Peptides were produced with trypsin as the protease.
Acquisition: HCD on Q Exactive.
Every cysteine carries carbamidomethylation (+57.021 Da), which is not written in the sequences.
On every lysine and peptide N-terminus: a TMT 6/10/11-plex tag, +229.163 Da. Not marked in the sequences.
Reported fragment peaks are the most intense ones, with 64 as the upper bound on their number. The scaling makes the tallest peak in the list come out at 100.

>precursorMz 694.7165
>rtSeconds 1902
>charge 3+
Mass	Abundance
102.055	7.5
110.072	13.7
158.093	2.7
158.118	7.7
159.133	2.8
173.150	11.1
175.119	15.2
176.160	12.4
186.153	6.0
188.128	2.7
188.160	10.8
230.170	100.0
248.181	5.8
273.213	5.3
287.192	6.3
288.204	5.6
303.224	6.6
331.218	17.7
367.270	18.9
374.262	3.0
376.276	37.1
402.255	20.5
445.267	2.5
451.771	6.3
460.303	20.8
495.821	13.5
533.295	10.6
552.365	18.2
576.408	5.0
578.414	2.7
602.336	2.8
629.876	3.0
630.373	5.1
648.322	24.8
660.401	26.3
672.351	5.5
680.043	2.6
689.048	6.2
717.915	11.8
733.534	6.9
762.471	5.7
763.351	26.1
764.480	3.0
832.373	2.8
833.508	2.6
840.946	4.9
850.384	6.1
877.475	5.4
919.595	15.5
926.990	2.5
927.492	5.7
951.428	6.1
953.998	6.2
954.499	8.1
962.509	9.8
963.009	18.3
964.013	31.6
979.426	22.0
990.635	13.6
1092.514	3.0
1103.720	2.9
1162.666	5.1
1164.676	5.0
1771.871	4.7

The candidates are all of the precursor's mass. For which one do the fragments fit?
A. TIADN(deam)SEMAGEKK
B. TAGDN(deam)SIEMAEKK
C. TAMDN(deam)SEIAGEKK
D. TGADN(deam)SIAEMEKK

TAMDN(deam)SEIAGEKK, option C.

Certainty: almost certain, 99%
Ions assigned: 102.055 [immonium E], 230.170 [cleaved tag], 303.224 [a1], 331.218 [b1], 367.270 [y2++], 374.262 [a2], 376.276 [y1], 402.255 [b2], 460.303 [y4++], 495.821 [y5++], 533.295 [b3], 552.365 [y6++], 648.322 [b4], 660.401 [y8++], 689.048 [precursor-NH3+++], 717.915 [y9++], 733.534 [y2], 763.351 [b5], 832.373 [b6-H2O], 840.946 [y11++], 850.384 [b6], 919.595 [y4], 951.428 [a7], 979.426 [b7], 990.635 [y5], 1092.514 [b8], 1103.720 [y6]